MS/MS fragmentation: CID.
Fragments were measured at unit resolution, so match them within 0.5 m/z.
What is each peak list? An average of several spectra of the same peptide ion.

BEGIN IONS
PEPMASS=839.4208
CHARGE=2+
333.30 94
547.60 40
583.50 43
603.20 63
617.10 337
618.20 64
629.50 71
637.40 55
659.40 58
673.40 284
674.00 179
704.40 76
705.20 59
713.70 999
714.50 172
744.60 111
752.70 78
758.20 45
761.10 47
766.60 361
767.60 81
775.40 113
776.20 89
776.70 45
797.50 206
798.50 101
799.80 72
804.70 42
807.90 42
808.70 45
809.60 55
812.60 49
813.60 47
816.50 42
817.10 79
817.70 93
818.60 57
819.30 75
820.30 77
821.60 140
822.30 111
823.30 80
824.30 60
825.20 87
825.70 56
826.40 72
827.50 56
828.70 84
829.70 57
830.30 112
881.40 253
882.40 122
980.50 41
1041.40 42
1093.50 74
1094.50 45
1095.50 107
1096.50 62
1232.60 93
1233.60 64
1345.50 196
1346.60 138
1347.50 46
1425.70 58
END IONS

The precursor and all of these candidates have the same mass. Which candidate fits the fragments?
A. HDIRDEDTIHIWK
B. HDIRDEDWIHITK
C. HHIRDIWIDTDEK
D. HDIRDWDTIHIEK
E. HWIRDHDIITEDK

Option A.

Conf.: 99%
Assignments:
333.30,y(2)
583.50,y(4)
617.10,b(10)^2
637.40,b(5)
673.40,b(11)^2
713.70,y(11)^2
766.60,b(12)^2
797.50,y(6)
798.50,y(6) M+1
830.30,precursor-H2O^2
881.40,b(7)
882.40,b(7) M+1
1095.50,b(9)
1096.50,b(9) M+1
1232.60,b(10)
1233.60,b(10) M+1
1425.70,y(11)